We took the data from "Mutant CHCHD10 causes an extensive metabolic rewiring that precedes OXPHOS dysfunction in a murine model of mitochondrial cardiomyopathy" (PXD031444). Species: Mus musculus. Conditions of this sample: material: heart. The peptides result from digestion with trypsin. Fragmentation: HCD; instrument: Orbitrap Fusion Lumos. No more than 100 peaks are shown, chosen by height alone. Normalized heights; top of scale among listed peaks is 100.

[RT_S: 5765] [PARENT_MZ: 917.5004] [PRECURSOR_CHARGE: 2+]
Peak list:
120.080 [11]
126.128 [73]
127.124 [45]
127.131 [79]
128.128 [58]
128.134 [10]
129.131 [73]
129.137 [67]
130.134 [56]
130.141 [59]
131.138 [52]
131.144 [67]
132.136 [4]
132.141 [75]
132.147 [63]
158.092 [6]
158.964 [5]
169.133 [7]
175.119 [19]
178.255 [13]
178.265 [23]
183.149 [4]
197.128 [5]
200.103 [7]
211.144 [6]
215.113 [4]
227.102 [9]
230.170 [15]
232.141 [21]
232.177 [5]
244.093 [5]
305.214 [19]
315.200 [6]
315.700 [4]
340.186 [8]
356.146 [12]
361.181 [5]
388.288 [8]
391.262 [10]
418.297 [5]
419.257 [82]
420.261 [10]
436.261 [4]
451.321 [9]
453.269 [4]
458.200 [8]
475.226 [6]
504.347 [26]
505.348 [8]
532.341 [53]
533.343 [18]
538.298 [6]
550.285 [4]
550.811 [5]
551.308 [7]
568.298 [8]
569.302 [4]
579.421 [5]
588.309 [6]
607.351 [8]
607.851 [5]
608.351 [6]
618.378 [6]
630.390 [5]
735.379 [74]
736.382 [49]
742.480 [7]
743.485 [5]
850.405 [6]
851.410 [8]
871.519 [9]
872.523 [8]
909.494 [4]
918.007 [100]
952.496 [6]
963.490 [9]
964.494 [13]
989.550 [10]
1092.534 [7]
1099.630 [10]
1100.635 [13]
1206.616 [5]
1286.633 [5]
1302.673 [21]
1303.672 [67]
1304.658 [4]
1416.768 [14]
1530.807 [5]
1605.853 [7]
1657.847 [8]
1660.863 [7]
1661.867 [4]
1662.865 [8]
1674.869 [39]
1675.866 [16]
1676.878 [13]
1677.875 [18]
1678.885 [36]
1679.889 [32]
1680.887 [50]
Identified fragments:
y1 175.119
y2 232.141
y3 361.181
y4 475.226
y5 588.309
y6 735.379
y7 850.405
y8 963.490
y9 1092.534
y11 1302.673
b1 419.257
b2 532.341
b4 742.480
b5 871.519
b7 1099.630
y1-NH3 158.092
y2-NH3 215.113
y4-NH3 458.200
a1 391.262
a2 504.347
int(PLE) 340.186
int(LPLE) 453.269
int(PLELD) 568.298
immonium F 120.080
tag ion 305.214
reporter 126.128
reporter 127.124
reporter 127.131
reporter 128.128
reporter 128.134
reporter 129.131
reporter 129.137
reporter 130.134
reporter 130.141
reporter 131.138
reporter 131.144
reporter 132.136
reporter 132.141
reporter 132.147
b1 iso1 420.261
a2 iso1 505.348
b2 iso1 533.343
int(PLELD) iso1 569.302
y6 iso1 736.382
b4 iso1 743.485
b5 iso1 872.523
b7 iso1 1100.635
Putative IDs: {"[+304.2071]-NLPLELDFLNEGR": 0.90}
Formula: C76[13C]7H133N19[15N]2O25; Theoretical neutral mass: 1832.9957 Da; Share of listed intensity explained: 66%; Bonds covered: 11 of 12; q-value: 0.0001; Protein match: AarF domain-containing protein kinase 1 (Adck1, Q9D0L4); Neutral mass: 1832.986 Da; Order taken from the database: P3-L4